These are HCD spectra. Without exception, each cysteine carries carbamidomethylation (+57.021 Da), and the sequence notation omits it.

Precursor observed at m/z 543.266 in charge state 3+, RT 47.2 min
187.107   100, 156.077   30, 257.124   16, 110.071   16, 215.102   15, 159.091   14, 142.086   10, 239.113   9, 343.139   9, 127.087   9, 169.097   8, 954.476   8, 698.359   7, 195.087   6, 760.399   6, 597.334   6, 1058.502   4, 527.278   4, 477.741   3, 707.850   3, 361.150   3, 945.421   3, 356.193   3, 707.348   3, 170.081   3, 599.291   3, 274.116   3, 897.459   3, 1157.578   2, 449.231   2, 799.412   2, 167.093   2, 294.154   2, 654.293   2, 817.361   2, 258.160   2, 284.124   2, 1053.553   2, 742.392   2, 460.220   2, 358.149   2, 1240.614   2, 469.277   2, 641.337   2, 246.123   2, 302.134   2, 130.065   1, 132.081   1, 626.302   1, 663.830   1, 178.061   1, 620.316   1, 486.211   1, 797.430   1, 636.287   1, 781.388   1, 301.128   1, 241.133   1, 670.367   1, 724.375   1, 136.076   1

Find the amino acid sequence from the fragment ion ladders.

The precursor ion at m/z 543.266 carries charge 3+, so its neutral mass is 1626.776 Da.

y series, read from the C-terminus, starting from water plus a proton (19.018):
y1 156.077: +137.059 = H
y2 257.124: +101.047 = T
y3 356.193: +99.069 = V
y4 469.277: +113.084 = L/I
y(n) 597.334: +128.057 = a gap, perhaps Q, or A + G
y(n) 760.399: +163.065 = Y
y(n) 897.459: +137.060 = H
y(n) 954.476: +57.017 = G
y(n) 1053.553: +99.077 = V
MH+ - last y ion: 574.23 = an unread stretch

b ions, from the N-terminus, starting at a proton (1.007):
b2 215.102: +214.095 = a gap, perhaps D + V
b3 302.134: +87.032 = S

The complement of y 1053.553 lies 273.10 from b 302.134: a gap, perhaps C(+57.02) + L/I, or S + W

From these steps alone: {214.095}S{273.10}VGHY{128.057}LVTH. I and L are not distinguished.

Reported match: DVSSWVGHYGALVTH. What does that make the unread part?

DV accounts for the 214.095 gap (calc. 214.095).
SW accounts for the 273.10 gap (calc. 273.111).
GA accounts for the 128.057 gap (calc. 128.059).
Calculated mass 1626.779 Da; observed 1626.776 Da.

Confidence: 99%
Fragment matches: 110.07 is imm. H, 136.08 is imm. Y, 156.08 is y1, 159.09 is imm. W, 167.09 is int GH-CO, 187.11 is a2, 195.09 is int GH, 215.10 is b2, 239.11 is y2-H2O, 246.12 is int SW-CO, 257.12 is y2, 274.12 is int SW, 284.12 is b3-H2O, 294.15 is int VGH, 301.13 is int HY, 302.13 is b3, 343.14 is int SSW-H2O, 356.19 is y3, 358.15 is int GHY, 361.15 is int SSW, 449.23 is y8++, 460.22 is int VSSW, 469.28 is y4, 477.74 is y9++, 527.28 is y10++, 597.33 is y6, 620.32 is y11++, 663.83 is y12++, 707.35 is y13++, 707.85 is y13++ isotope, 742.39 is y7-H2O, 760.40 is y7, 897.46 is y8, 954.48 is y9, 1053.55 is y10